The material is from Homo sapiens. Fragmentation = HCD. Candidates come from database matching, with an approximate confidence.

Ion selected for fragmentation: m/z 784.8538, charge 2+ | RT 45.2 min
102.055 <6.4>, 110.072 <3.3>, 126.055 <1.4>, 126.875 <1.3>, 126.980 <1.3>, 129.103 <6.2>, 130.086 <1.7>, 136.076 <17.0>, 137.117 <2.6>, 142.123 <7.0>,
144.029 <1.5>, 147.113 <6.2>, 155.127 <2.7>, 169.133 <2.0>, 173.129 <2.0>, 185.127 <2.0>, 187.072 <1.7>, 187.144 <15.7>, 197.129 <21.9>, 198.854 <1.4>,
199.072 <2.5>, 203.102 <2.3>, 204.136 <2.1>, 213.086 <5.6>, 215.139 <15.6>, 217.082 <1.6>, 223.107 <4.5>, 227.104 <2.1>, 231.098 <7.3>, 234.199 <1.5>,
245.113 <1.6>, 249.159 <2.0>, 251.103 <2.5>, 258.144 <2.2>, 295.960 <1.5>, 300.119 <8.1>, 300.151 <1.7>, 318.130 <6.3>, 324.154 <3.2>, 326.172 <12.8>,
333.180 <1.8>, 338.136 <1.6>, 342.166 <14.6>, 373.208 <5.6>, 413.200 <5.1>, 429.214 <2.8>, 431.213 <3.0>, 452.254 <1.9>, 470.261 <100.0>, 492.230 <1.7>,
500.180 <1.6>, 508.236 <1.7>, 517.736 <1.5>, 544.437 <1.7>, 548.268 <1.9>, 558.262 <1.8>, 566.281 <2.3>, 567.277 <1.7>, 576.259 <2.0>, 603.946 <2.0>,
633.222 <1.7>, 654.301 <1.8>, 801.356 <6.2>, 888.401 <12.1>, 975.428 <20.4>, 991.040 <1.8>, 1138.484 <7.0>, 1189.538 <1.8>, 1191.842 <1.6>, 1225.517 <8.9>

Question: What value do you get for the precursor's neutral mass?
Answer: Using (m/z − 1.00728) × 2, the mass is 1567.693 Da.

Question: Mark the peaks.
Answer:
- 147.113: y1
- 373.208: y3
- 470.261: y4
- 801.356: y7
- 888.401: y8
- 975.428: y9
- 1138.484: y10
- 1225.517: y11
- 215.139: b2
- 431.213: b4
- 129.103: y1-H2O
- 130.086: y1-NH3
- 258.144: y2-H2O
- 452.254: y4-H2O
- 567.277: y5-H2O
- 197.129: b2-H2O
- 326.172: b3-H2O
- 413.200: b4-H2O
- 576.259: b5-H2O
- 187.144: a2
- 199.072: internal-ES-H2O
- 203.102: internal-TE-CO
- 213.086: internal-DP
- 217.082: internal-ES
- 223.107: internal-SY-CO
- 227.104: internal-PE
- 231.098: internal-TE
- 251.103: internal-SY
- 300.119: internal-TES-H2O
- 318.130: internal-TES
- 324.154: internal-PPE
- 338.136: internal-SYS
- 102.055: imm(E)
- 136.076: imm(Y)

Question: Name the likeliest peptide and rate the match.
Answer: LTESYSSSQ(+0.98)DPPEK 0.99